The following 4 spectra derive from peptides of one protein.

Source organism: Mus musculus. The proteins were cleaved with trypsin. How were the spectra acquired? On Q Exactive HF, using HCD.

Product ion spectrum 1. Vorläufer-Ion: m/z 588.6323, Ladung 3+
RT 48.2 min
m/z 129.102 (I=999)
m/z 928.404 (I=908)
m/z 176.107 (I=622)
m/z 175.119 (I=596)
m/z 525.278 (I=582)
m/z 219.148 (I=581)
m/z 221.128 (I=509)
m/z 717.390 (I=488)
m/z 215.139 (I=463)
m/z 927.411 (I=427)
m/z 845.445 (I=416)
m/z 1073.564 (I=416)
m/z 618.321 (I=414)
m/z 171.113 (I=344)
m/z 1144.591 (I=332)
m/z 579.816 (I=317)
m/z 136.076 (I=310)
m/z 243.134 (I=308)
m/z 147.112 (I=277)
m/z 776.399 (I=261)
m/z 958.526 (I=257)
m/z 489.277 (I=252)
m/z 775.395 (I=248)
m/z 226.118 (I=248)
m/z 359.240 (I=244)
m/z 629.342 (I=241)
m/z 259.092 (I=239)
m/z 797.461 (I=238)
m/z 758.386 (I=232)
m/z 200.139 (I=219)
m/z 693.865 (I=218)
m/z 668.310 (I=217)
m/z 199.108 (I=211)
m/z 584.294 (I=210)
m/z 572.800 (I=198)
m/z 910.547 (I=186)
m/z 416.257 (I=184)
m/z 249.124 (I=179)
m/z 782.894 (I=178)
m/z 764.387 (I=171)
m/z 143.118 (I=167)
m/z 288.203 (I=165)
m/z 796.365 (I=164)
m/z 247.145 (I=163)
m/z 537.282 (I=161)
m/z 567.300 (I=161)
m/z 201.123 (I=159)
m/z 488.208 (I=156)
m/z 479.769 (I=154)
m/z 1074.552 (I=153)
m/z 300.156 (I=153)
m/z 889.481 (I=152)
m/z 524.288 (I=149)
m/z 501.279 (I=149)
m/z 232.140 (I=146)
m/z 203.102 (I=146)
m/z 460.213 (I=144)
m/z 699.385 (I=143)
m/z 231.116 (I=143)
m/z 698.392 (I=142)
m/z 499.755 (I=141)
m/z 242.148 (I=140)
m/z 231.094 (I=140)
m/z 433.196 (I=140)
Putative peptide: FTEELADLQVEEKGR
Match probability: 99%
What each peak is: 175.119 [y1 +R] | 232.140 [y2 +G] | 489.277 [y4 +EK] | 618.321 [y5 +E] | 717.390 [y6 +V] | 845.445 [y7 +Q] | 958.526 [y8 +L] | 479.769 [y8 2+] | 1073.564 [y9 +D] | 537.282 [y9 2+] | 1144.591 [y10 +A] | 572.800 [y10 2+] | 629.342 [y11 2+ +L] | 693.865 [y12 2+ +E] | 758.386 [y13 2+ +E] | 249.124 [b2 +FT] | 699.385 [y6-H2O] | 231.116 [b2-H2O] | 221.128 [a2] | 300.156 [int LAD]

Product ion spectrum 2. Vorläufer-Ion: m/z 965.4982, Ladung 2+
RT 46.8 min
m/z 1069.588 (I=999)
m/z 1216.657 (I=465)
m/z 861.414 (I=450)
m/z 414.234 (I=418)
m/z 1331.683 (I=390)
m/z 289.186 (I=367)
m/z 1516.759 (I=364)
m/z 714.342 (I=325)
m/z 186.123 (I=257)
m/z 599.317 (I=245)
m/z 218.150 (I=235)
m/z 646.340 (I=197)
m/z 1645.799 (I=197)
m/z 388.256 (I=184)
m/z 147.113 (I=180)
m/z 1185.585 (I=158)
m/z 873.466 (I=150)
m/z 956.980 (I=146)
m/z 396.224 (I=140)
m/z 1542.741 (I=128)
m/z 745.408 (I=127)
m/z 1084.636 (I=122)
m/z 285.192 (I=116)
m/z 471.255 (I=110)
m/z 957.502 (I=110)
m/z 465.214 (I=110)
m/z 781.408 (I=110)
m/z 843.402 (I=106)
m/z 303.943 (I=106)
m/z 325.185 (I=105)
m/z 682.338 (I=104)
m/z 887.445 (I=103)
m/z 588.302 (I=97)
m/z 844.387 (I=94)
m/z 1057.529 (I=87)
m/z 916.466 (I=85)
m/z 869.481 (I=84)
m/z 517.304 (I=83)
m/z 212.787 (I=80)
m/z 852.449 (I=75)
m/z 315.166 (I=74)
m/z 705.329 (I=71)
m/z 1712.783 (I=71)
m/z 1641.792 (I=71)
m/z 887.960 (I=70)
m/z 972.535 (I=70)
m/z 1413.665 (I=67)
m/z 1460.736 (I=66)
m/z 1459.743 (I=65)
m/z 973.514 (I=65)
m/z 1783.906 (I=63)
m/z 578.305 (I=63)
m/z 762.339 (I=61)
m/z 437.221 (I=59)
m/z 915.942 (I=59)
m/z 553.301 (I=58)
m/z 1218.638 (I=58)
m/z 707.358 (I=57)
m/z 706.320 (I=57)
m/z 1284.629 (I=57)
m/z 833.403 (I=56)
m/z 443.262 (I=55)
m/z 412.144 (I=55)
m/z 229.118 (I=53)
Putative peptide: VGKEGQDFPVQVEEVAAK
Match probability: 99%
What each peak is: 147.113 [y1 +K] | 218.150 [y2 +A] | 289.186 [y3 +A] | 388.256 [y4 +V] | 646.340 [y6 +EE] | 745.408 [y7 +V] | 873.466 [y8 +Q] | 972.535 [y9 +V] | 1069.588 [y10 +P] | 1216.657 [y11 +F] | 1331.683 [y12 +D] | 1459.743 [y13 +Q] | 1516.759 [y14 +G] | 1645.799 [y15 +E] | 887.445 [y16 2+ +K] | 285.192 [b3 +VGK] | 414.234 [b4 +E] | 471.255 [b5 +G] | 599.317 [b6 +Q] | 714.342 [b7 +D] | 861.414 [b8 +F] | 1057.529 [b10 +PV] | 1185.585 [b11 +Q] | 707.358 [b13 2+ +VE] | 1542.741 [b14 +E] | 396.224 [b4-H2O] | 843.402 [b8-H2O] | 844.387 [b8-NH3] | 443.262 [a5] | 956.980 [precursor-NH3 2+] | 186.123 [int GK] | 229.118 [int VE] | 315.166 [int GKE] | 325.185 [int PVQ] | 553.301 [int PVQVE] | 682.338 [int PVQVEE] | 1460.736 [y13 iso1]

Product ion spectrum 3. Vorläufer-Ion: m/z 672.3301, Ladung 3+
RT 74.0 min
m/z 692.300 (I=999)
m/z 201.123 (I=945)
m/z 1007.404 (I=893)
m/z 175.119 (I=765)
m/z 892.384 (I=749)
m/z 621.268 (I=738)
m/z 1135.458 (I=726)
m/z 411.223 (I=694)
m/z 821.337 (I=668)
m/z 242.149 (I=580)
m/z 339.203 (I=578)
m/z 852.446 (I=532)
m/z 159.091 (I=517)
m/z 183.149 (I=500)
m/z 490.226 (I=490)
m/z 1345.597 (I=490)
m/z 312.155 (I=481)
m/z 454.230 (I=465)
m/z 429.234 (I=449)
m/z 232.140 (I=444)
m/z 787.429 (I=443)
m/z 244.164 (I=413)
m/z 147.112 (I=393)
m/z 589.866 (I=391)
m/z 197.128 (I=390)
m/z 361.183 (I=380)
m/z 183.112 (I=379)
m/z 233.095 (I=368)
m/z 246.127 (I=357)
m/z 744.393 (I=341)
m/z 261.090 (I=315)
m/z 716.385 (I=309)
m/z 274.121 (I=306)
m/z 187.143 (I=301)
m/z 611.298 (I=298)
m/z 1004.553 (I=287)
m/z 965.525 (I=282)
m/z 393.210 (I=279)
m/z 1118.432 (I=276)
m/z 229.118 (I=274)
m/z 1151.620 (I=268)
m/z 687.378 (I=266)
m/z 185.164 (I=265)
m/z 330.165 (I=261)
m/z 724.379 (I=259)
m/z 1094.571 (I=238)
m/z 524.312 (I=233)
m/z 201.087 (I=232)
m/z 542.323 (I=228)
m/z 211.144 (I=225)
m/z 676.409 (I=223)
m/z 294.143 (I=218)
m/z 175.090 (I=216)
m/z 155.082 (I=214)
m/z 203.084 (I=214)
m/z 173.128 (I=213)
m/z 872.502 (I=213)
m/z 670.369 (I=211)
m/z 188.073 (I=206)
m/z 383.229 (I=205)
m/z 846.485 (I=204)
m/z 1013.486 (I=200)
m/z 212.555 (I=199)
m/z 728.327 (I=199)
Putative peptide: EVTVIQPLQDAEAMEEGR
Match probability: 99%
What each peak is: 175.119 [y1 +R] | 232.140 [y2 +G] | 361.183 [y3 +E] | 490.226 [y4 +E] | 621.268 [y5 +M] | 692.300 [y6 +A] | 821.337 [y7 +E] | 892.384 [y8 +A] | 1007.404 [y9 +D] | 1135.458 [y10 +Q] | 1345.597 [y12 +PL] | 229.118 [b2 +EV] | 330.165 [b3 +T] | 429.234 [b4 +V] | 542.323 [b5 +I] | 670.369 [b6 +Q] | 1118.432 [y10-NH3] | 728.327 [y13-H2O 2+] | 312.155 [b3-H2O] | 411.223 [b4-H2O] | 524.312 [b5-H2O] | 201.123 [a2] | 175.090 [int AM-CO] | 183.149 [int PL-CO] | 201.087 [int AE] | 203.084 [int AM] | 211.144 [int PL] | 233.095 [int ME-CO] | 242.149 [int IQ] | 261.090 [int ME] | 339.203 [int IQP] | 454.230 [int PLQD]

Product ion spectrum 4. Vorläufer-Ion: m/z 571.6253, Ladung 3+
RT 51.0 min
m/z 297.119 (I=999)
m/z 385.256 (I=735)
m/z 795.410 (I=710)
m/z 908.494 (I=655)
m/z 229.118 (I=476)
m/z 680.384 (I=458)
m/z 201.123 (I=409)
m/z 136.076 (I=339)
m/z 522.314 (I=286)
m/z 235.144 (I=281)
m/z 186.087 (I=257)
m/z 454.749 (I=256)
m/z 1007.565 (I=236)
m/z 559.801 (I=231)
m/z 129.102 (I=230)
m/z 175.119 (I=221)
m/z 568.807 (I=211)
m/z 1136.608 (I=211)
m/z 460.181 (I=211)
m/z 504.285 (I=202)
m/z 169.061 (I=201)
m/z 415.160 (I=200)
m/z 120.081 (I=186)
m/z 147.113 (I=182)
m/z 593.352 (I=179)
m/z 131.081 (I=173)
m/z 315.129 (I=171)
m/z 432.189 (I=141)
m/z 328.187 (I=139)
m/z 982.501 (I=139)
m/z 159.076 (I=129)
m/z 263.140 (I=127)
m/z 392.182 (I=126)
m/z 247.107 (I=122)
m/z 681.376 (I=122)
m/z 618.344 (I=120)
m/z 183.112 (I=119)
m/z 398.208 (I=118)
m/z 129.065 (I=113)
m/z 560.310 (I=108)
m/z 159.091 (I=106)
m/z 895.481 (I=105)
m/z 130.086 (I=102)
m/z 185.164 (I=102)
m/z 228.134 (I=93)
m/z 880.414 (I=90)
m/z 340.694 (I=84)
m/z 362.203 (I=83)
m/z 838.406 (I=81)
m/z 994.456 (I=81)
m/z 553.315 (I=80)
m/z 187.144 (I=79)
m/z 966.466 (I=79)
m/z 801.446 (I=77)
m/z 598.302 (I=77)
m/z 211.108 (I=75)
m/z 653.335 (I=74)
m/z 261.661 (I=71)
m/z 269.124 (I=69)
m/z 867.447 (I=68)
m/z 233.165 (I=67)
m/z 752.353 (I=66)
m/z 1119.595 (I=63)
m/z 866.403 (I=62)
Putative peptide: EGQYVEVLDSAHPLR
Match probability: 99%
What each peak is: 175.119 [y1 +R] | 385.256 [y3 +PL] | 522.314 [y4 +H] | 261.661 [y4 2+] | 593.352 [y5 +A] | 680.384 [y6 +S] | 340.694 [y6 2+] | 795.410 [y7 +D] | 398.208 [y7 2+] | 908.494 [y8 +L] | 454.749 [y8 2+] | 1007.565 [y9 +V] | 504.285 [y9 2+] | 1136.608 [y10 +E] | 568.807 [y10 2+] | 618.344 [y11 2+ +V] | 315.129 [b3 +EGQ] | 559.801 [y10-H2O 2+] | 169.061 [b2-H2O] | 297.119 [b3-H2O] | 460.181 [b4-H2O] | 159.076 [a2] | 186.087 [int GQ] | 201.123 [int VE-CO] | 211.108 [int VE-H2O] | 229.118 [int VE] | 235.144 [int YV-CO] | 263.140 [int YV] | 328.187 [int VEV] | 392.182 [int YVE] | 136.076 [imm Y]

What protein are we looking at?
Obscurin (Obscn, A2AAJ9).